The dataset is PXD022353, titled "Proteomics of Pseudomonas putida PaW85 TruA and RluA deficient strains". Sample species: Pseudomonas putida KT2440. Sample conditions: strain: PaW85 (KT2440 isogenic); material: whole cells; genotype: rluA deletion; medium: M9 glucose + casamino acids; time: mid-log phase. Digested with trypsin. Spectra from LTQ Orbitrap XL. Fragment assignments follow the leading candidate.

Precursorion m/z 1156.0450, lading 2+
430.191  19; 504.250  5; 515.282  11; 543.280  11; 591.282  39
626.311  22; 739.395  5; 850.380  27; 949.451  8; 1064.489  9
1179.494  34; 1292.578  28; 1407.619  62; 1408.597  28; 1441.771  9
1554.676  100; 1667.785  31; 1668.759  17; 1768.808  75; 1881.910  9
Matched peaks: 430.19 b5 | 504.25 y4 | 515.28 a6 | 543.28 b6 | 591.28 y5 | 626.31 b7-H2O | 739.40 b8-H2O | 850.38 y7 | 949.45 y8 | 1064.49 y9 | 1179.49 y10 | 1292.58 y11 | 1407.62 y12 | 1554.68 y13 | 1667.79 y14 | 1768.81 y15 | 1881.91 y16
Proposed peptide: SGVGEITLFDLDDVC[Carbamidomethyl]VSNTNR
Confidence: 99%
Modifications: carbamidomethylation on C15
Elemental formula: C96H155N27O37S
Calculated monoisotopic mass: 2310.0798 Da
Cleavages seen: 12 of 20
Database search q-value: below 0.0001
Taxon: Pseudomonas putida
Observed mass: 2310.075 Da